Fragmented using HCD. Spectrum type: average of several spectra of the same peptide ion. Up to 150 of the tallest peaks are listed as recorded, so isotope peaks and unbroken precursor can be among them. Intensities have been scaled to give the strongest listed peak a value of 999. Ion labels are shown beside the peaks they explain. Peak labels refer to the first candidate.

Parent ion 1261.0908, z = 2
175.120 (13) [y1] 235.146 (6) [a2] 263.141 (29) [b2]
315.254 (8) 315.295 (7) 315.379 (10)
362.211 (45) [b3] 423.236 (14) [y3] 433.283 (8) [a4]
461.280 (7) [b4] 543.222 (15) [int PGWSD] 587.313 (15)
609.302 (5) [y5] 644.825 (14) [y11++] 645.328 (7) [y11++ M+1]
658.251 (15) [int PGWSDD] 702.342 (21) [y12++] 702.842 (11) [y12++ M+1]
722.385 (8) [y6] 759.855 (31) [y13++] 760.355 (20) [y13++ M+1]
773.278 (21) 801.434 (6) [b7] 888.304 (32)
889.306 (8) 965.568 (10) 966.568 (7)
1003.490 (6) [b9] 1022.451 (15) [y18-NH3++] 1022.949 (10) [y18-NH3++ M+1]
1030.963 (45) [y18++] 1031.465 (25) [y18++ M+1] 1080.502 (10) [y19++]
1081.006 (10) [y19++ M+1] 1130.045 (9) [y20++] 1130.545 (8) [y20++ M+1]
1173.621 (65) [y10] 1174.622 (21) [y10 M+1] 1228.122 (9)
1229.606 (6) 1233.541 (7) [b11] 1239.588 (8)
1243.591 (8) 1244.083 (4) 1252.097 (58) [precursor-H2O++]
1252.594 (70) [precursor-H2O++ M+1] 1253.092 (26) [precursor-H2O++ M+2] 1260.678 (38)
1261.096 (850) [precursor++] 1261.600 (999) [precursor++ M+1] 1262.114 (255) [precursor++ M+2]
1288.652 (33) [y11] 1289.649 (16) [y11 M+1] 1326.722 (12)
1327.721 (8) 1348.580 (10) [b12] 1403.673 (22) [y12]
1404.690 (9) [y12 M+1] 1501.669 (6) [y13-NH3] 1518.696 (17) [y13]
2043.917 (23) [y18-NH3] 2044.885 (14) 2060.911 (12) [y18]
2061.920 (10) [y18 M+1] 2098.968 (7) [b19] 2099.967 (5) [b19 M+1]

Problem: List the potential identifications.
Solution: YVVVPGWSDDDDSAHRLGEFTR
Assignment confidence: very strong, 99%
Close rivals: -